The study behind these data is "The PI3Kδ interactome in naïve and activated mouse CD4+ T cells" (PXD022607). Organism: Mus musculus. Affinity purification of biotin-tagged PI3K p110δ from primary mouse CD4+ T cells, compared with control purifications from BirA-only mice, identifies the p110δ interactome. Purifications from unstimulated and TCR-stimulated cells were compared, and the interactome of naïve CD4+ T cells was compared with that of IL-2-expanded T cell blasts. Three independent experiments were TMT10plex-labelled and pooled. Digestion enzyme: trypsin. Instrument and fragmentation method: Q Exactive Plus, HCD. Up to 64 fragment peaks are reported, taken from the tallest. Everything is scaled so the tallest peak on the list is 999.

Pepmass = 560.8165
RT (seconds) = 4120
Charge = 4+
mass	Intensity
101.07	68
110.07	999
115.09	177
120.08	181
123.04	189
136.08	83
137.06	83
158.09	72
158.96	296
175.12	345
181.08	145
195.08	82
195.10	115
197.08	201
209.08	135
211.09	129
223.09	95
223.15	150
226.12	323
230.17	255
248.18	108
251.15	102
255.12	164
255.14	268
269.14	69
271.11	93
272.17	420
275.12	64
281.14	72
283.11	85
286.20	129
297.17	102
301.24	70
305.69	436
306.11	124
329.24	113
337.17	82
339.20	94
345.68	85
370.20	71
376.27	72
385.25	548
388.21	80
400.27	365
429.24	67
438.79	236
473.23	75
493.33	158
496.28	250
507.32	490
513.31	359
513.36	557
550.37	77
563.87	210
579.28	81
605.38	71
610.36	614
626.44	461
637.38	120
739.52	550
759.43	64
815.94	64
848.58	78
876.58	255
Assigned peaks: y1 +R at 175.12; y2 +P at 272.17; y3 +L at 385.25; y4 +Q at 513.31; y5 +P at 610.36; y5 2+ at 305.69; b1 +[TMT6plex]-V at 329.24; b2 +A at 400.27; b3 +I at 513.36; b4 +L at 626.44; b5 +L at 739.52; b6 +H at 876.58; b6 2+ at 438.79; b7 2+ +H at 507.32; b8 2+ +I at 563.87; b9 2+ +M[Oxidation] at 637.38; b12 2+ +QDN at 815.94; y1-NH3 at 158.09; y2-NH3 at 255.14; y4-NH3 at 496.28; y5-NH3 2+ at 297.17; a1 at 301.24; a6 at 848.58; int. LH-CO at 223.15; int. PQ at 226.12; int. LH at 251.15; int. HH at 275.12; int. PQL at 339.20; int. LHH at 388.21; Q immonium at 101.07; H immonium at 110.07; cleaved tag at 230.17
Potential peptides:
  [TMT6plex]-VAILLHHIM[Oxidation]QDNPQLPR - secure, 99%
Error: -4.2 ppm; Share of listed intensity explained: 71%; Bonds covered: 14 of 16; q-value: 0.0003; Protein's organism: Mus musculus; Precursor neutral mass: 2239.237 Da; Residues the ladder does not order: Q10-N12